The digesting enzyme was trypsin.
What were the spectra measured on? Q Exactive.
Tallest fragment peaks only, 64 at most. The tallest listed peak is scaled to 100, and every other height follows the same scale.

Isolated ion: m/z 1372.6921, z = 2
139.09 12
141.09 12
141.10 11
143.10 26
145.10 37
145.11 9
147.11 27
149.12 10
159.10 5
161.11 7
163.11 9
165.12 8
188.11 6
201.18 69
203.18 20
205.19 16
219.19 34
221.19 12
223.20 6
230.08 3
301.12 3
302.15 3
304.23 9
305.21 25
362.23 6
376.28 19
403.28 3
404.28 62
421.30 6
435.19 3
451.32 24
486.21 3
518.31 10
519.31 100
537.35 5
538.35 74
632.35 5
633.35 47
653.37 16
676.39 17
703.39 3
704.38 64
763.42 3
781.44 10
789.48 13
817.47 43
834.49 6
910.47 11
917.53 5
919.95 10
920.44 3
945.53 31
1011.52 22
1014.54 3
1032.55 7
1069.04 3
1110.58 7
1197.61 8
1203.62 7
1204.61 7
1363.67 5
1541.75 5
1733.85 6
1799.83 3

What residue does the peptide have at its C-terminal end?
K (lysine).

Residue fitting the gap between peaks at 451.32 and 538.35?
The gap equals 87.03 and corresponds to serine (S), which has a residue mass of 87.03.

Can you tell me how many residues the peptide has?
Residues: 20.

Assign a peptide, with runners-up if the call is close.
(+304.21)-VDNALQSGNSQESVTEQDSK(+304.21)
Confidence: 0.99
Other possibilities: none close

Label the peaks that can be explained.
230.08 [int. DN], 305.21 [intact tag], 376.28 [a1], 404.28 [b1], 451.32 [y1], 519.31 [b2], 538.35 [y2], 633.35 [b3], 653.37 [y3], 676.39 [a4], 704.38 [b4], 763.42 [y4-H2O], 781.44 [y4], 789.48 [a5], 817.47 [b5], 910.47 [y5], 917.53 [a6], 945.53 [b6], 1011.52 [y6], 1014.54 [b7-H2O], 1032.55 [b7], 1110.58 [y7], 1197.61 [y8], 1203.62 [b9], 1363.67 [prec-H2O²⁺], 1541.75 [y11], 1733.85 [b14], 1799.83 [y14]

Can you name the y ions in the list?
y1, y2, y3, y4, y5, y6, y7, y8, y11 and y14.

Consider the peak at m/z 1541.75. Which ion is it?
The annotation at m/z 1541.75 is y11, which stands for the last 11 residues (SQESVTEQDSK), charge 1+.